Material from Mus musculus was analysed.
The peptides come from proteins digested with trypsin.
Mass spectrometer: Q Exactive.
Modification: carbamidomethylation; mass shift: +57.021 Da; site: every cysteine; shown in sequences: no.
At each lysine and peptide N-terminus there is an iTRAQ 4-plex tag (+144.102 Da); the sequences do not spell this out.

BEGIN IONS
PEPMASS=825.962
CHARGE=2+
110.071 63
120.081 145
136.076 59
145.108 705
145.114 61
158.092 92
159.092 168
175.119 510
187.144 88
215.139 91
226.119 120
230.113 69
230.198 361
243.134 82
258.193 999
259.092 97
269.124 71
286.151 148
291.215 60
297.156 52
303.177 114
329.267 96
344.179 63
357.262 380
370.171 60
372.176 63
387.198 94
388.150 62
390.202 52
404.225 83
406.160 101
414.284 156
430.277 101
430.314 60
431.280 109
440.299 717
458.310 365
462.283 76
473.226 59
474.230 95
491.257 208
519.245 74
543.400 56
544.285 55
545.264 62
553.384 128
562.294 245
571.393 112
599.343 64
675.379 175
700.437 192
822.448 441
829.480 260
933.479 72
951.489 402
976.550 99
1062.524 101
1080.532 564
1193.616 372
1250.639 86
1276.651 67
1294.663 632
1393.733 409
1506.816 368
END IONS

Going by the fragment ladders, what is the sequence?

Precursor record: m/z 825.962 | charge 2+ | neutral mass 1649.909 Da.

The y ladder begins at 19.018 (water plus a proton) and is read from the C-terminus:
y1 175.119: +156.101 = R
y2 303.177: +128.058 = Q
y3 404.225: +101.048 = T
y4 491.257: +87.032 = S
y5 562.294: +71.037 = A
y6 675.379: +113.085 = L/I
y7 822.448: +147.069 = F
y8 951.489: +129.041 = E
y9 1080.532: +129.043 = E
y10 1193.616: +113.084 = L/I
y11 1294.663: +101.047 = T
y12 1393.733: +99.070 = V
From the last y ion up to MH+: 257.18 = L/I with the terminal +144.10

b ladder (N-terminus first), start = proton (1.007):
b1 258.193: +257.186 = L/I with the terminal +144.10
b2 357.262: +99.069 = V
b3 458.310: +101.048 = T
b4 571.393: +113.083 = L/I
b5 700.437: +129.044 = E
b6 829.480: +129.043 = E
b7 976.550: +147.070 = F

Assigned peptide LVTLEEFLASTQR, theoretical mass 1649.911 Da. Caveat: nothing in these steps tells L from I.

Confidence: 0.99
Labelled peaks: imm(F) at 120.081, whole tag at 145.108, y_1-NH3 at 158.092, y_1 at 175.119, internal TL-CO at 187.144, internal TL at 215.139, internal TQ at 230.113, a_1 at 230.198, internal LE at 243.134, b_1 at 258.193, internal EE at 259.092, y_2-NH3 at 286.151, y_2 at 303.177, a_2 at 329.267, internal TLE at 344.179, b_2 at 357.262, internal LEE at 372.176, y_3-NH3 at 387.198, internal EEF-H2O at 388.150, internal EFL at 390.202, y_3 at 404.225, internal EEF at 406.160, a_3 at 430.314, b_3-H2O at 440.299, b_3 at 458.310, internal TLEE at 473.226, y_4-NH3 at 474.230, y_4 at 491.257, internal LEEF at 519.245, a_4 at 543.400, y_5-H2O at 544.285, y_5-NH3 at 545.264, b_4-H2O at 553.384, y_5 at 562.294, b_4 at 571.393, y_6 at 675.379, b_5 at 700.437, y_7 at 822.448, b_6 at 829.480, y_8-H2O at 933.479, y_8 at 951.489, b_7 at 976.550, y_9-H2O at 1062.524, y_9 at 1080.532, y_10 at 1193.616, y_11-H2O at 1276.651, y_11 at 1294.663, y_12 at 1393.733